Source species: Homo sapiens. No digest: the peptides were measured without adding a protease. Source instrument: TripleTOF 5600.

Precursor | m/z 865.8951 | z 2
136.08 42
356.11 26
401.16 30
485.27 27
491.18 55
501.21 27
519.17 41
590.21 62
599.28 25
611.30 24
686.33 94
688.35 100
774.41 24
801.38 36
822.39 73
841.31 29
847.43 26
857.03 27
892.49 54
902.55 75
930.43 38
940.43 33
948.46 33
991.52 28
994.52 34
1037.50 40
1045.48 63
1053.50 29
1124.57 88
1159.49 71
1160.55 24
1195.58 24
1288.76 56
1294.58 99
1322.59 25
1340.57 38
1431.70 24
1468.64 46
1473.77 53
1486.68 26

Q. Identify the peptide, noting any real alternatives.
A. [Gln->pyro-Glu]-QEDYAAIRDNYFRS (very high, 99%)

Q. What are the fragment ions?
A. y5 (686.33), y6 (801.38), y11^2 (688.35), b3 (356.11), b4 (519.17), b5 (590.21), b8 (930.43), b9 (1045.48), b10 (1159.49), b11 (1322.59), y7-NH3 (940.43), y8-NH3 (1053.50), y9-NH3 (1124.57), y10-NH3 (1195.58), a4 (491.18), a11 (1294.58), Imm-Y (136.08)

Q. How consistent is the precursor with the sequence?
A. The error is +3.5 ppm, given a calculated m/z of 865.8921.